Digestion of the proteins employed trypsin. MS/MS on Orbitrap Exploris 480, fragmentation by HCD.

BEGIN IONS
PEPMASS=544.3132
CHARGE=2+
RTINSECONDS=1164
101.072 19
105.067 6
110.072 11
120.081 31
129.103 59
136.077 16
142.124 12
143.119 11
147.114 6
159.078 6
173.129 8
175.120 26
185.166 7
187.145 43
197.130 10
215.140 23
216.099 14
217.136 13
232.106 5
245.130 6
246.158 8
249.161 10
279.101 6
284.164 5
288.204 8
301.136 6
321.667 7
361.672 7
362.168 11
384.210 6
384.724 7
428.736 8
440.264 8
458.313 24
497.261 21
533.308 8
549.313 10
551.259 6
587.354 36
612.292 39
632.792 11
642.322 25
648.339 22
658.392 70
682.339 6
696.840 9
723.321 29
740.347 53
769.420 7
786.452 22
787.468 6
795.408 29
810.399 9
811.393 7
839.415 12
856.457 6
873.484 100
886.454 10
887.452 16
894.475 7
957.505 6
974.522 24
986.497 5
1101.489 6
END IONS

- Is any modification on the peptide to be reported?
  No.

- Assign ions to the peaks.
    175.120 y1+ +R
  288.204 y2+ +L
  458.313 y4+ +AV
  587.354 y5+ +E
  658.392 y6+ +A
  786.452 y7+ +Q
  873.484 y8+ +S
  974.522 y9+ +T
  215.140 b2+ +LT
  769.420 y7-NH3+
  384.724 y7-H2O++
  856.457 y8-NH3+
  428.736 y8-NH3++
  957.505 y9-NH3+
  197.130 b2-H2O+
  284.164 b3-H2O+
  187.145 a2+
  216.099 SQ internal
  101.072 Q immonium

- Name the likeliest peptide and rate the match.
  {"LTSQAEAVLR": 0.99}
Further peaks fit a co-eluting peptide: AGLKYDFVQDNHAR [z=3] - y2+ 246.158, y4+ 497.261, b5+ 533.308, y5+ 612.292, b6+ 648.339, y6+ 740.347, b7+ 795.408, y7+ 839.415, b8+ 894.475